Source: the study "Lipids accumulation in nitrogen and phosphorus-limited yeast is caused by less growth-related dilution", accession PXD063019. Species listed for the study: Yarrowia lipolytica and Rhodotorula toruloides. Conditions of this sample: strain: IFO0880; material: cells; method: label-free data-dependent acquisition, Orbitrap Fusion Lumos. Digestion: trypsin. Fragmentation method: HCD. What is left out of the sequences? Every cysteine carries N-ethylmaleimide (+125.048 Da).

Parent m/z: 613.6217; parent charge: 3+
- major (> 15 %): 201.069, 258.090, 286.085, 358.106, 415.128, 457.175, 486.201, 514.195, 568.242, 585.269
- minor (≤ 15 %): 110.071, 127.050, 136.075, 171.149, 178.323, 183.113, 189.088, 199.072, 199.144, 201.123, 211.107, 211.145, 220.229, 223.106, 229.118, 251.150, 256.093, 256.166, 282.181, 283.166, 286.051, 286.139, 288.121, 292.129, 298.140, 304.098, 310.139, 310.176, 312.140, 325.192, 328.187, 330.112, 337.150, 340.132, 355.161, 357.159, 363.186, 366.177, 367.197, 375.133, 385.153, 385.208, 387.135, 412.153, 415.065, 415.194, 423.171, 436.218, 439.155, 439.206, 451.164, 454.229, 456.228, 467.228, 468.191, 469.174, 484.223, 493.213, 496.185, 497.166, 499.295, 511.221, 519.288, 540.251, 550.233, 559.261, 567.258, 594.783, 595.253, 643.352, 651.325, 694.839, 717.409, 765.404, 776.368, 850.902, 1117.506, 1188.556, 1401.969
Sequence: ESAYSIASTDTGHSLGSR
How sure: 90%
Not ruled out: none
Modified residues: none; Mass error: -0.5 ppm; Intensity explained: 6%; Cleavages seen: 6 of 17; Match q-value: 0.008; Residues whose order the peaks leave open: E1-A3, S8-H13, S14-R18
Peak identities: immonium H at 110.07; immonium Y at 136.08; a2 at 189.09; b2-H2O at 199.07; b3 at 288.12; y9-H2O²⁺ at 456.23; y5 at 519.29; y11²⁺ at 559.26; y12²⁺ at 594.78; y13²⁺ at 651.33; y14²⁺ at 694.84; y15²⁺ at 776.37; y11 at 1117.51; y12 at 1188.56